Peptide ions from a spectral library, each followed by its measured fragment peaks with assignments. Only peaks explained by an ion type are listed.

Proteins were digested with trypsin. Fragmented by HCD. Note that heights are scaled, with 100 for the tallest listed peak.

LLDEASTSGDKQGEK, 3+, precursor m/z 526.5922
129.10 29 y1-18
147.11 35 y1
199.18 66 a2
227.17 17 b2
245.08 25 int. DE
554.27 24 y11^2+
618.78 24 y12^2+
619.28 26 y12^2+ isotope
676.30 100 y13^2+
732.84 32 y14^2+
848.42 30 y8
949.45 19 y9
1036.47 20 y10
1107.54 19 y11
Conf.: 99%